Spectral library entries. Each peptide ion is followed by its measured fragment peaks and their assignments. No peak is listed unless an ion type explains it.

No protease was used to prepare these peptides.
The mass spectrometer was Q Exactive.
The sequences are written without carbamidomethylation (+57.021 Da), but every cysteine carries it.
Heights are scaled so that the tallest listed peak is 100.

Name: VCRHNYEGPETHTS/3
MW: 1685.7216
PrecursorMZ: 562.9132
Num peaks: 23
155.082 13 internal GP
207.098 17 y2
227.103 12 internal PE
239.114 42 internal TH
326.147 25 y3-H2O
334.159 100 b5++
344.157 23 y3
415.690 65 b6++
427.195 17 y4-H2O
480.212 73 b7++
508.724 50 b8++
553.267 76 b4
556.237 15 y5-H2O
556.911 46 precursor-H2O+++
621.771 52 b10++
653.289 24 y6-H2O
663.288 25 b11-H2O++
667.310 46 b5
672.296 53 b11++
710.311 27 y7-H2O
857.364 17 y8
959.415 56 b7
1016.438 22 b8
How sure: 99%